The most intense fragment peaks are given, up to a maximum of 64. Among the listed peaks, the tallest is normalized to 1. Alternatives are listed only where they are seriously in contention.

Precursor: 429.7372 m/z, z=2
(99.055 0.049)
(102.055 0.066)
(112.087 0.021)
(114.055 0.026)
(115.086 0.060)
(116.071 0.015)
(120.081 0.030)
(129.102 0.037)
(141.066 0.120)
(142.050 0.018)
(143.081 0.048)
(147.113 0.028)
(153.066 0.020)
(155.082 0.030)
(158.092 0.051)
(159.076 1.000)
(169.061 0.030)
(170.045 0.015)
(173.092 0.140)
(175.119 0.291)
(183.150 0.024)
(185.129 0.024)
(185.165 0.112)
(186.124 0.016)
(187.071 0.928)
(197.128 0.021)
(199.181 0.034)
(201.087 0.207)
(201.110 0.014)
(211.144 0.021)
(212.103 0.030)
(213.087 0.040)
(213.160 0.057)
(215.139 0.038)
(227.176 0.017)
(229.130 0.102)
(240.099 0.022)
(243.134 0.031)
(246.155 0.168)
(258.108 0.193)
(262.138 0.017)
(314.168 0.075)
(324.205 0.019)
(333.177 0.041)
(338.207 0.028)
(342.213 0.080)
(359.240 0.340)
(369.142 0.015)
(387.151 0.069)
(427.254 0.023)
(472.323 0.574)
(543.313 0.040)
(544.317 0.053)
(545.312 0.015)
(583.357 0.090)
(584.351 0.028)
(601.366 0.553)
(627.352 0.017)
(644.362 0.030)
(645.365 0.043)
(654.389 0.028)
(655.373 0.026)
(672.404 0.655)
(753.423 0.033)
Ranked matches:
1. DAAEILAR, confident, 99%
Elemental formula: C36H63N11O13
Calculated monoisotopic mass: 857.4607 Da
Cleavages seen: 6 of 7
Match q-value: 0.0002
From protein: NADP-dependent fused malic enzyme oxidoreductase phosphotransacetylase (maeB, Q1LQ12)
Location: 665-672
Taxon: Cupriavidus metallidurans
Marked peaks: 102.055 -> E immonium; 112.087 -> R-17 immonium; 115.086 -> AA-28 internal; 143.081 -> AA internal; 158.092 -> y1-17; 159.076 -> a2; 169.061 -> b2-18; 173.092 -> AE-28 internal; 175.119 -> y1; 185.129 -> LA internal; 187.071 -> b2; 199.181 -> IL-28 internal; 201.087 -> AE internal; 215.139 -> EI-28 internal; 227.176 -> IL internal; 229.130 -> y2-17; 240.099 -> b3-18; 243.134 -> EI internal; 246.155 -> y2; 258.108 -> b3; 314.168 -> AEI internal; 342.213 -> y3-17; 359.240 -> y3; 369.142 -> b4-18; 387.151 -> b4; 427.254 -> AEIL internal; 472.323 -> y4; 583.357 -> y5-18; 601.366 -> y5; 654.389 -> y6-18; 655.373 -> y6-17; 672.404 -> y6

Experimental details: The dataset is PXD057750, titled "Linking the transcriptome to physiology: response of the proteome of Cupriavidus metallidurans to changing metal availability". Source organism: Cupriavidus metallidurans CH34. Experimental condition: medium: Tris-buffered mineral salt medium with sodium gluconate. Peptides were generated by digestion with trypsin. Acquisition details: instrument Orbitrap Exploris 480, fragmentation HCD.